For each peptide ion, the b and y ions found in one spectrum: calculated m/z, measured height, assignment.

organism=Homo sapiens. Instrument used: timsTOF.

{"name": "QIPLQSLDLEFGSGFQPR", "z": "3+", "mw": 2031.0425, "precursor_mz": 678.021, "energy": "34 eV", "ions": [[790.889, 100, "y14²⁺"], [448.225, 76, "y8²⁺"], [580.345, 76, "b5"], [242.150, 75, "b2"], [748.374, 73, "y7"], [895.442, 73, "y8"], [339.203, 68, "b3"], [1024.485, 56, "y9"], [604.320, 50, "y5"], [400.230, 46, "y3"], [1008.572, 45, "b9"], [895.957, 44, "y16²⁺"], [895.488, 40, "b8"], [691.352, 33, "y6"], [272.172, 23, "y2"], [1485.758, 16, "b14"], [1137.569, 15, "y10"], [547.299, 6, "y4"], [667.377, 6, "b6"], [1252.596, 6, "y11"]]}

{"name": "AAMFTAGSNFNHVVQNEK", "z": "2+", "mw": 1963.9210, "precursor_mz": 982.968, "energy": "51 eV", "ions": [[276.155, 100, "y2"], [518.257, 72, "y4"], [421.190, 68, "b4"], [737.329, 53, "b8"], [390.198, 41, "y3"], [1249.542, 38, "b12"], [522.238, 37, "b5"], [617.325, 36, "y5"], [716.394, 35, "y6"], [593.275, 28, "b6"], [1315.639, 25, "y11"], [853.453, 23, "y7"], [1114.564, 22, "y9"], [1228.607, 18, "y10"], [1443.698, 14, "y13"], [967.496, 7, "y8"], [650.297, 6, "b7"]]}

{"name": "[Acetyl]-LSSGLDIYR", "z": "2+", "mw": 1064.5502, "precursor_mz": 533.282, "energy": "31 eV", "ions": [[679.377, 100, "y5"], [566.293, 86, "y4"], [387.187, 71, "b4"], [330.166, 56, "b3"], [823.431, 50, "y7"], [891.446, 47, "b8"], [500.271, 42, "b5"]]}

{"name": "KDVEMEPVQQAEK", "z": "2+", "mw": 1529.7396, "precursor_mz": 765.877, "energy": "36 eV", "ions": [[732.323, 100, "b6"], [799.431, 67, "y7"], [928.473, 61, "y8"], [1188.557, 57, "y10"], [1059.514, 49, "y9"], [603.281, 40, "b5"]]}